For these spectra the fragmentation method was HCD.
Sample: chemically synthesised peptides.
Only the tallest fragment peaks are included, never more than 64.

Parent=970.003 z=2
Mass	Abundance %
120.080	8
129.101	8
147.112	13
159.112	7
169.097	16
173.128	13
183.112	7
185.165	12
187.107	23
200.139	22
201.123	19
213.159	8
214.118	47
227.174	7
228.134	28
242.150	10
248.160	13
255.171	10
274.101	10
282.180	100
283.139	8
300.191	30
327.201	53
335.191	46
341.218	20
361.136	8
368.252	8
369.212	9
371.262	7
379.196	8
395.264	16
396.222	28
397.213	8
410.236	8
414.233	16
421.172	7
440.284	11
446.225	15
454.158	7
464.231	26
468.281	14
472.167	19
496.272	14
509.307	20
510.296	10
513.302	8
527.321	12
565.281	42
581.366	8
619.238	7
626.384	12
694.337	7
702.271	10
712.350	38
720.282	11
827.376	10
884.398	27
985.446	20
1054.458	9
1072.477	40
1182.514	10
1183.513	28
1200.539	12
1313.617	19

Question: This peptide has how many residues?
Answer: 18 residues.

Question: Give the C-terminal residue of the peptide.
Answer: It is lysine (K).

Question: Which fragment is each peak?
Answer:
* 147.112 = y1
* 248.160 = y2
* 335.191 = y3
* 464.231 = y4
* 565.281 = y5
* 712.350 = y6
* 827.376 = y7
* 884.398 = y8
* 985.446 = y9
* 1072.477 = y10
* 1200.539 = y11
* 1313.617 = y12
* 187.107 = b2
* 300.191 = b3
* 513.302 = b5
* 626.384 = b6
* 129.101 = y1-H2O
* 446.225 = y4-H2O
* 694.337 = y6-H2O
* 1054.458 = y10-H2O
* 1182.514 = y11-H2O
* 1183.513 = y11-NH3
* 169.097 = b2-H2O
* 282.180 = b3-H2O
* 496.272 = b5-NH3
* 159.112 = a2
* 173.128 = SI-CO internal
* 183.112 = SI-H2O internal
* 185.165 = IV-CO internal
* 200.139 = NL-CO internal
* 201.123 = SI internal
* 213.159 = IV internal
* 214.118 = VN internal
* 227.174 = LL internal
* 228.134 = NL internal
* 242.150 = LQ internal
* 274.101 = TGD internal
* 327.201 = IVN internal
* 341.218 = NLL internal
* 361.136 = STGD internal
* 414.233 = SIVN internal
* 421.172 = TGDF internal
* 440.284 = IVNL internal
* 120.080 = imm. F

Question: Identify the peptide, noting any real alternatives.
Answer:
* VSIVNLLQSTGDFTESTK: near certain

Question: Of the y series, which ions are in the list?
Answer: y1, y2, y3, y4, y5, y6, y7, y8, y9, y10, y11 and y12.

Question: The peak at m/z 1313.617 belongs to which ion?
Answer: The m/z 1313.617 peak is y12, meaning the last 12 residues (LQSTGDFTESTK), charge 1+.

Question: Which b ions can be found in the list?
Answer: b2, b3, b5 and b6.